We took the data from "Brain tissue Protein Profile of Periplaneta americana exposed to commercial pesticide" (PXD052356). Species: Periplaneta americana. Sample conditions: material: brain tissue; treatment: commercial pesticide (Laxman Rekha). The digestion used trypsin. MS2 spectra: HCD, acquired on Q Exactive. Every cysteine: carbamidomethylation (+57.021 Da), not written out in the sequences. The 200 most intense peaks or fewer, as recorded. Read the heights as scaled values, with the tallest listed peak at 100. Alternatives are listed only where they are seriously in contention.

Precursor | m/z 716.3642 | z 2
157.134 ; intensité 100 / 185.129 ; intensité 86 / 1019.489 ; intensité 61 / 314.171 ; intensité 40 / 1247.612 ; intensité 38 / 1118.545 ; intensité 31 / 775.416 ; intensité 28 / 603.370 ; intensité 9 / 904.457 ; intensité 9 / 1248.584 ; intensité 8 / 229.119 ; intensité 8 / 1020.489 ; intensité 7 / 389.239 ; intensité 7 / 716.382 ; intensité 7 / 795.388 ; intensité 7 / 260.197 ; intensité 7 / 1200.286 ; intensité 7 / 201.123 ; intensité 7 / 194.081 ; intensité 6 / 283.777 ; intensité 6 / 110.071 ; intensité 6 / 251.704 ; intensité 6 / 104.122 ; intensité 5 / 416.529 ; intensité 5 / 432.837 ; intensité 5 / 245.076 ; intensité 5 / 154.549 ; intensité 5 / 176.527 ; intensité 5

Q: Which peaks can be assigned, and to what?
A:
260.197: y2 +IK
389.239: y3 +E
603.370: y5 +TL
775.416: y7 +GD
904.457: y8 +E
1019.489: y9 +D
1118.545: y10 +V
1247.612: y11 +E
185.129: b2 +AI
314.171: b3 +E
157.134: a2
201.123: int EV-CO
229.119: int EV
245.076: int DE
1020.489: y9 13C

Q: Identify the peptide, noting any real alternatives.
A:
#1 AIEVDEGDTLEIK, very high